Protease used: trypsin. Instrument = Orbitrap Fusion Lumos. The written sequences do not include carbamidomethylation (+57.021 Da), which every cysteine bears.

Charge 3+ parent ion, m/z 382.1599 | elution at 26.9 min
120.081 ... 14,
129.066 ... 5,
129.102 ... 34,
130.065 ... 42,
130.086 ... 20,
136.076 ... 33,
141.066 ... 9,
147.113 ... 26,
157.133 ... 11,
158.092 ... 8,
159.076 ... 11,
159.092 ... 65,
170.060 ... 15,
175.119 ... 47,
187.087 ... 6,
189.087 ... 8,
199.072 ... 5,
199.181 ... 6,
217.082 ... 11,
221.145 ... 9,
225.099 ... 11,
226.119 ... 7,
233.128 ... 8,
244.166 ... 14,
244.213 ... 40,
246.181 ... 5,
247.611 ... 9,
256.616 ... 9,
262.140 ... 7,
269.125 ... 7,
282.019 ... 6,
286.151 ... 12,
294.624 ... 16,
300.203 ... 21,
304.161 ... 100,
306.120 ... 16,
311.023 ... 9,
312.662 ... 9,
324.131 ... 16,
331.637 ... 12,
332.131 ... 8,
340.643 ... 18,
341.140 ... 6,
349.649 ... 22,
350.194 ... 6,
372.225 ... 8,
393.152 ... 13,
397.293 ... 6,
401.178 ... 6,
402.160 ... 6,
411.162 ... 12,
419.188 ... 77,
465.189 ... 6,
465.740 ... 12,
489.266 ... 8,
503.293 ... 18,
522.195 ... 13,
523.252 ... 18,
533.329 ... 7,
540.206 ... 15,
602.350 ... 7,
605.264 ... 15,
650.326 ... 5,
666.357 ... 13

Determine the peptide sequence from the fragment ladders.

Precursor m/z 382.1599, charge 3+, neutral mass 1143.458 Da.

From a start of water plus a proton (19.018), the y ions read from the C-terminal end:
y1 175.119: +156.101 = R
y2 304.161: +129.042 = E
y3 419.188: +115.027 = D
y4 605.264: +186.076 = W
Gap between the last y ion and the whole peptide (MH+): 539.20 = a stretch of undetermined residues

b ladder from the N-terminus, baseline proton = 1.007:
b(n) 324.131: +323.124 = tentatively H + W, order unknown
b(n) 411.162: +87.031 = S
b(n) 540.206: +129.044 = E

Result: [323.124 Da]SEWDER, incomplete where a mass is shown.

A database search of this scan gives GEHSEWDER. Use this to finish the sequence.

GEH accounts for the 323.124 gap (calc. 323.123).
The whole peptide comes to 1143.458 Da, against 1143.458 measured.

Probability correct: 99%
Explained peaks: 304.161 = y2, 419.188 = y3, 159.092 = immonium W, 175.119 = y1, 294.624 = y4-NH3^2, 324.131 = b3, 306.120 = b3-H2O, 540.206 = b5, 605.264 = y4, 522.195 = b5-H2O, 393.152 = b4-H2O, 411.162 = b4, 286.151 = y2-H2O, 217.082 = internal SE, 159.076 = a2, 225.099 = internal HS, 189.087 = internal SE-CO, 158.092 = y1-NH3, 401.178 = y3-H2O, 402.160 = y3-NH3, 199.072 = internal SE-H2O